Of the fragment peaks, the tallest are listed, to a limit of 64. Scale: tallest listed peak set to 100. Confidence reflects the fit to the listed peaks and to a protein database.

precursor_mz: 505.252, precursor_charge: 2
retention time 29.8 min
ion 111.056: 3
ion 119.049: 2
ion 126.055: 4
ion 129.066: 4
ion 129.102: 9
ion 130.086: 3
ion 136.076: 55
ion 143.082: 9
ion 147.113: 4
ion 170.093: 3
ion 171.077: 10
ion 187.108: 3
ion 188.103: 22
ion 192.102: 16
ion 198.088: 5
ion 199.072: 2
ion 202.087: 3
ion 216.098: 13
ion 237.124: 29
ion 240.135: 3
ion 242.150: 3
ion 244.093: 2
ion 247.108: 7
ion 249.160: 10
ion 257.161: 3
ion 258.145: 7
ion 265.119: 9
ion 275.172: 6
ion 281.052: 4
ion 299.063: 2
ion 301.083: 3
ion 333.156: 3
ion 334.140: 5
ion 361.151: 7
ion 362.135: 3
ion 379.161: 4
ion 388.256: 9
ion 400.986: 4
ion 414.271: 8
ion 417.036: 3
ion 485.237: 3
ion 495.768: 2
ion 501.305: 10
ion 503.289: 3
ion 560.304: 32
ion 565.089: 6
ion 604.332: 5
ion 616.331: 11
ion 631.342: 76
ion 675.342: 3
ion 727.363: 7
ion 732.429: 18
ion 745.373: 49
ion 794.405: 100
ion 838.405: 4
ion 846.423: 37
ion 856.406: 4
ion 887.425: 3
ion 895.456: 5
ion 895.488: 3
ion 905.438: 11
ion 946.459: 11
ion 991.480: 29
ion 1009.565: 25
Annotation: internal-AG at 129.066, y(1)-H2O at 129.102, y(1)-NH3 at 130.086, imm(Y) at 136.076, y(1) at 147.113, a(2) at 188.103, b(2)-H2O at 198.088, b(2)-NH3 at 199.072, b(2) at 216.098, internal-LQ at 242.150, internal-AGD at 244.093, y(2)-H2O at 257.161, y(2)-NH3 at 258.145, y(2) at 275.172, b(3)-H2O at 361.151, b(3)-NH3 at 362.135, b(3) at 379.161, y(3) at 388.256, y(5) at 560.304, y(6) at 631.342, y(7) at 794.405, y(8) at 895.456
Proposed peptide: NTYAGDLQK
Confidence: 99%
Calculated mass: 1008.4876 Da; Matched intensity: 49%; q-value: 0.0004; Source protein: Apolipoprotein A-IV (APOA4, P06727); Protein's organism: Homo sapiens; Observed mass: 1008.489 Da; Order taken from the database: G5-D6
Further peaks fit a co-eluting peptide: YTEDSPGLK (2+), giving b(2) at 265.119, y(4) at 414.271, y(5) at 501.305, y(6) at 616.331, y(7) at 745.373, y(8) at 846.423

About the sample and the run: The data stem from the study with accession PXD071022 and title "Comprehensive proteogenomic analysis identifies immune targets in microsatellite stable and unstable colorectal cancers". Sample: Homo sapiens. The sample: material: primary tumor tissue (colon); clinical group: colorectal adenocarcinoma; extract: HLA class I peptides (W6/32 immunoprecipitation). The analysis was done without digesting the sample with a protease. For these measurements the instrument was Orbitrap Ascend.